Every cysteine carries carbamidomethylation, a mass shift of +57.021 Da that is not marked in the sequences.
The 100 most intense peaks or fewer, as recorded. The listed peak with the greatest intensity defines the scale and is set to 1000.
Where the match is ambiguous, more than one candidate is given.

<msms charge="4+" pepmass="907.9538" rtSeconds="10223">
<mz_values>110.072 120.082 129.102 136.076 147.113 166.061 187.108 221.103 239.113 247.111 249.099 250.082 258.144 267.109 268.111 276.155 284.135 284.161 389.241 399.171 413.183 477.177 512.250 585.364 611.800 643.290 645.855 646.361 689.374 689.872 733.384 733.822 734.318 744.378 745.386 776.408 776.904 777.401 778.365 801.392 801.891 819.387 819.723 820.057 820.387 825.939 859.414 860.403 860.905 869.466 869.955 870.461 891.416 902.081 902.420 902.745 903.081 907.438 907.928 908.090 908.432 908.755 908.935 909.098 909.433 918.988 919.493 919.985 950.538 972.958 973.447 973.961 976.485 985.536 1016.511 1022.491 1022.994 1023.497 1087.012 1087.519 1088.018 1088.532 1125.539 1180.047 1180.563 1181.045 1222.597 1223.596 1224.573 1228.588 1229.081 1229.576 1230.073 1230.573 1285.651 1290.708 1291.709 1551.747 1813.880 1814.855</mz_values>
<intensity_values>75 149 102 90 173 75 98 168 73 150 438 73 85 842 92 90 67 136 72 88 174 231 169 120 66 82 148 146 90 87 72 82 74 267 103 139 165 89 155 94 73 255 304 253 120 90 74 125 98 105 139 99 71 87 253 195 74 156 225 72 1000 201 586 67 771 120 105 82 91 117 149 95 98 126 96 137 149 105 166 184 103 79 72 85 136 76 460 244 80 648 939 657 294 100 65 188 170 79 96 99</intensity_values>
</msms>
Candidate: GVGFSQNNGAGSENFGLGVVSVSSSPSGVEVHPVLEK [probable]
Modifications: none
Elemental formula: C157H246N44O55
Theoretical neutral mass: 3627.7805 Da
Precursor mass error: +1.5 ppm
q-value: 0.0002
Species: Gallus gallus
Precursor neutral mass: 3627.786 Da
Peaks accounted for: immonium H (110.072); immonium F (120.082); a2 (129.102); y1 (147.113); y2-18 (258.144); y2 (276.155); y3 (389.241); y5 (585.364); y12^2 (645.855); y12^2+i (646.361); y13^2 (689.374); y13^2+i (689.872); y15^2 (776.408); y15^2+i (776.904); y15^2+2i (777.401); y16^2 (825.939); y17^2 (869.466); y18^2 (918.988); y18^2+i (919.493); y8 (950.538); y12 (1290.708); y12+i (1291.709)

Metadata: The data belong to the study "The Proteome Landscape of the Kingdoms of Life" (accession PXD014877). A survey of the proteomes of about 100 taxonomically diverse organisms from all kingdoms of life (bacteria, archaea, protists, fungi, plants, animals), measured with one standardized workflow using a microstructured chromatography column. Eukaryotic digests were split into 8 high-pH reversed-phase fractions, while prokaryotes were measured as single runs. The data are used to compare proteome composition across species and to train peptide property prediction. Experimental condition: organism: Gallus gallus; fraction: high-pH fraction 7. Proteolysis was carried out with trypsin. Acquisition details: instrument Q Exactive, fragmentation HCD.